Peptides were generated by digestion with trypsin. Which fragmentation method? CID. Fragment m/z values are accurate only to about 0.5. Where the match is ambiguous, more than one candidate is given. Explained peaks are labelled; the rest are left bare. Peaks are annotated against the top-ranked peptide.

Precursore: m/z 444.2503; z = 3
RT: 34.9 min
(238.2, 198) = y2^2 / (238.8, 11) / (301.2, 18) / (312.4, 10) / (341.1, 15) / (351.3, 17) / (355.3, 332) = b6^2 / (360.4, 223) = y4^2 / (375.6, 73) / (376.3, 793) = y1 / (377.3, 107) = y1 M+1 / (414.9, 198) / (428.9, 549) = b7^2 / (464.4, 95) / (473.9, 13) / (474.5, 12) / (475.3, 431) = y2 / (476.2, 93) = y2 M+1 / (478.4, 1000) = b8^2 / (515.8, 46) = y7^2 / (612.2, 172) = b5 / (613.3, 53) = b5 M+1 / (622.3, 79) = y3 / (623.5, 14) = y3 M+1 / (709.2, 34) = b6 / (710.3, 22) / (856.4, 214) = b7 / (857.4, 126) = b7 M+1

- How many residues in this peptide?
  The peptide is 9 residues long.

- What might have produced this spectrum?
  YHPDVPFVK(+229.16) (very high)

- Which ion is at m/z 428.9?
  m/z 428.9 is identified as b7^2, representing the first 7 residues (YHPDVPF), charge 2+.

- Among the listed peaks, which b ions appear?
  b5, b6, b7 and b8.

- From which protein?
  Band 3 anion transport protein (Slc4a1, P04919, Mus musculus), residues 836 to 844.

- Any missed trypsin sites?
  None.